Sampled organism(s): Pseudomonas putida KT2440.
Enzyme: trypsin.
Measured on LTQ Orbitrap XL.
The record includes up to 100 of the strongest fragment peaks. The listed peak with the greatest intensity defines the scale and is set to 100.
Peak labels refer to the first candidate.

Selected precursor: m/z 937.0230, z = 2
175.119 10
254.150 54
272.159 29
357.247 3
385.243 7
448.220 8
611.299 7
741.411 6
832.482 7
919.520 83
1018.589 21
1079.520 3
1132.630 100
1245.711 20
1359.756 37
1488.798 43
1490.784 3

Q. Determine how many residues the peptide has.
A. 17 amino acid residues.

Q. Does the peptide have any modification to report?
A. Modifications to report: none.

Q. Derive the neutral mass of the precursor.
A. It is 1872.031 Da, since (m/z − 1.00728) × 2 gives that value.

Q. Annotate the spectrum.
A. {"y1+ +R": 175.119, "y7+": 832.482, "y8+ +S": 919.520, "y9+ +V": 1018.589, "y10+ +N": 1132.630, "y11+ +I": 1245.711, "y12+ +N": 1359.756, "y13+ +E": 1488.798, "b3+ +ASL": 272.159, "b4+ +I": 385.243, "b7+ +ENI": 741.411, "b3-H2O+": 254.150, "b6-NH3+": 611.299, "a4+": 357.247}

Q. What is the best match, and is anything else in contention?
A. ASLIENINVSTTQTLLR, probability 99%

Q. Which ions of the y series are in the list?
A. y1, y7, y8, y9, y10, y11, y12 and y13.

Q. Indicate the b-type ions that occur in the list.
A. b3, b4 and b7.

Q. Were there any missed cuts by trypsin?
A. No.

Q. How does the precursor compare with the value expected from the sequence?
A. The mass error is -0.1 ppm, as the calculated m/z is 937.0231.